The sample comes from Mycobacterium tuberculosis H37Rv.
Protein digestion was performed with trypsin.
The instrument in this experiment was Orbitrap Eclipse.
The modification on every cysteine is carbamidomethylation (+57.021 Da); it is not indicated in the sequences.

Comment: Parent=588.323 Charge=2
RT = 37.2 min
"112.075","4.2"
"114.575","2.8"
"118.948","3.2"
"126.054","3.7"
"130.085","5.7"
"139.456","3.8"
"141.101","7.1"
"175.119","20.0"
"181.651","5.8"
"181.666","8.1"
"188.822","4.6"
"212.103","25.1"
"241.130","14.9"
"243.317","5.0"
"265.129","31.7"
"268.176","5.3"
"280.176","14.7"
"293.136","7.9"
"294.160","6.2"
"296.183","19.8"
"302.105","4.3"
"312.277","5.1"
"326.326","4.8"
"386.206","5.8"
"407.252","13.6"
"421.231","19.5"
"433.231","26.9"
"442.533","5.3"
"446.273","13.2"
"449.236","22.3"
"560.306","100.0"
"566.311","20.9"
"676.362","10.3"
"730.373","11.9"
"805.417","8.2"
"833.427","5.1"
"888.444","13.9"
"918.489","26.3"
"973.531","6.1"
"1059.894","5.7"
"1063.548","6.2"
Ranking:
1) TRIETETGIR	almost certain, 99%
Modifications: none
Chemical formula: C48H86N16O18
Calculated mass: 1174.6306 Da
Explained intensity: 21%
Cleavages seen: 5 of 9
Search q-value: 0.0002
What each peak is:
y1	175.12
b2-NH3	241.13
y4	446.27
y6	676.36
b6	730.37
b8	888.44
y8	918.49